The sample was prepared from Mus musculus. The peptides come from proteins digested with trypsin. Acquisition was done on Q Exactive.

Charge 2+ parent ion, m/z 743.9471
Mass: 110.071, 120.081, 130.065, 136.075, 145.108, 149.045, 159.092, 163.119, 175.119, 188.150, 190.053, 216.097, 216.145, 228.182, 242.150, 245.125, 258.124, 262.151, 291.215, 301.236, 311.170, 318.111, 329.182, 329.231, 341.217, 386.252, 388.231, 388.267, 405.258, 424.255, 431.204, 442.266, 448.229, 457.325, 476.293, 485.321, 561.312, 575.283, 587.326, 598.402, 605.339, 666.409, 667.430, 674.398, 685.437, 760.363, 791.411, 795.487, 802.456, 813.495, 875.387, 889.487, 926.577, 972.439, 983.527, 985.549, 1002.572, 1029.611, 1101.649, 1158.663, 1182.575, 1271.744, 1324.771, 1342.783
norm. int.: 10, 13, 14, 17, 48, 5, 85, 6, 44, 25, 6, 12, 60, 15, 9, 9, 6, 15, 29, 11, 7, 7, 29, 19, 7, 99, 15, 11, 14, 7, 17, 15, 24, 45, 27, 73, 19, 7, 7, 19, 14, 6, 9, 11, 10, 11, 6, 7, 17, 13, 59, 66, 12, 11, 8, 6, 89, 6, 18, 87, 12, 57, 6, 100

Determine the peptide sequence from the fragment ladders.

Precursor: m/z 743.9471; charge: 2+; neutral mass: 1485.880 Da.

The y-ion series, read from the C-terminus, with a start of 19.018 (water plus a proton):
y1 175.119: +156.101 = R
y2 262.151: +87.032 = S
y3 448.229: +186.078 = W
y4 561.312: +113.083 = L/I
y5 674.398: +113.086 = L/I
y6 802.456: +128.058 = Q
y7 889.487: +87.031 = S
y8 1002.572: +113.085 = L/I
y9 1101.649: +99.077 = V
y10 1158.663: +57.014 = G
y11 1271.744: +113.081 = L/I
Interval from the last y ion to the full peptide (MH+): 215.14 = A with the terminal +144.10

b-ion series, N-terminus onward, starting at 1.007 (a proton):
b1 216.145: +215.138 = A with the terminal +144.10
b2 329.231: +113.086 = L/I
b3 386.252: +57.021 = G
b4 485.321: +99.069 = V
b5 598.402: +113.081 = L/I
b6 685.437: +87.035 = S
b7 813.495: +128.058 = Q
b8 926.577: +113.082 = L/I

matched_peptide = (itraq4)-ALGVLSQLIWSR; calculated_mass = 1485.879 Da. Telling L from I takes more than these masses.

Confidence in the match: 0.99
Annotated peaks:
ion	m/z
intact tag	145.11
W immonium	159.09
y1	175.12
a1	188.15
internal SQ	216.10
b1	216.15
internal QL	242.15
y2-NH3	245.13
y2	262.15
a2	301.24
internal LSQ-H2O	311.17
internal LSQ	329.18
b2	329.23
b3	386.25
y3-NH3	431.20
internal LSQL	442.27
y3	448.23
a4	457.33
b4	485.32
y4	561.31
b5	598.40
b6-H2O	667.43
y5	674.40
b6	685.44
b7-H2O	795.49
y6	802.46
b7	813.50
y7	889.49
b8	926.58
y8-NH3	985.55
y8	1002.57
y9	1101.65
y10	1158.66
y11	1271.74